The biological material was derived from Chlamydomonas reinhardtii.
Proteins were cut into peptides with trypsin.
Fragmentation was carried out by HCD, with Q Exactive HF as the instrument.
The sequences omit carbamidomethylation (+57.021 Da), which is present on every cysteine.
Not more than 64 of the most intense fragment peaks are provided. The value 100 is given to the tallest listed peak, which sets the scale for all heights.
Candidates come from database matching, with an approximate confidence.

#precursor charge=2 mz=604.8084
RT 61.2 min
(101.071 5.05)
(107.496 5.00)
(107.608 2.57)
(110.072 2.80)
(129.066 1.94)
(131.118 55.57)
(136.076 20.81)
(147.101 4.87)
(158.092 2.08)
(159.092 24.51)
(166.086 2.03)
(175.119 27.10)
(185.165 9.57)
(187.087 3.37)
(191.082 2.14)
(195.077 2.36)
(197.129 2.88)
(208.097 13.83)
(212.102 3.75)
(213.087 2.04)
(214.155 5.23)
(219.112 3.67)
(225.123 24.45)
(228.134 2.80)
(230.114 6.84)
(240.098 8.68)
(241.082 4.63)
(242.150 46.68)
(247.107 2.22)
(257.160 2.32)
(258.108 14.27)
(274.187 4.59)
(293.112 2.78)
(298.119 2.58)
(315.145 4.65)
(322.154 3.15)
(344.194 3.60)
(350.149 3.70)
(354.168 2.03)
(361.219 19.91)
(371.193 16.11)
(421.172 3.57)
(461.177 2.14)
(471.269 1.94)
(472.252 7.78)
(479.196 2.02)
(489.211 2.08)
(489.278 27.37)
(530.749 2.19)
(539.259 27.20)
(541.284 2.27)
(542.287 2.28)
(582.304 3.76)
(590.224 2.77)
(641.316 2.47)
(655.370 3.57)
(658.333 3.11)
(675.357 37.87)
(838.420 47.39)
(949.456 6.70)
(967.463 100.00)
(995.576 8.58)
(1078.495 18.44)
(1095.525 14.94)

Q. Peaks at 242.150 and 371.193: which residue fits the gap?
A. Gap: 129.043 | Match: glutamate (E) | Residue mass: 129.043

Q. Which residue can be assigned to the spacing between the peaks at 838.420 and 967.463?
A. Spacing 129.043 -> glutamate (E), residue mass 129.043.

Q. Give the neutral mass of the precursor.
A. 1207.602 Da, which is the difference m/z − 1.00728 multiplied by 2.

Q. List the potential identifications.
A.
* IQEYWQSVR 0.99

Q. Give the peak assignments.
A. {"967.463": "y7", "838.420": "y6", "242.150": "b2", "675.357": "y5", "489.278": "y4", "539.259": "y8-H2O 2+", "175.119": "y1", "159.092": "immonium W", "225.123": "b2-NH3", "136.076": "immonium Y", "361.219": "y3", "1078.495": "y8-NH3", "371.193": "b3", "1095.525": "y8", "258.108": "int QE", "240.098": "int QE-H2O", "472.252": "y4-NH3", "230.114": "int QE-CO", "949.456": "y7-H2O", "214.155": "a2", "101.071": "immonium Q", "315.145": "int WQ", "274.187": "y2", "350.149": "int YW", "344.194": "y3-NH3", "421.172": "int QEY", "322.154": "int YW-CO", "658.333": "y5-NH3", "293.112": "int EY", "257.160": "y2-NH3", "158.092": "y1-NH3", "354.168": "b3-NH3", "479.196": "int EYW", "471.269": "y4-H2O"}

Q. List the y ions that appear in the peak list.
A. y1, y2, y3, y4, y5, y6, y7 and y8.

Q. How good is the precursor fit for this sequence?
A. Using the theoretical m/z of 604.8066, one obtains an error of +3.0 ppm.

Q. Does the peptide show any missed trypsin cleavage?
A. No, none.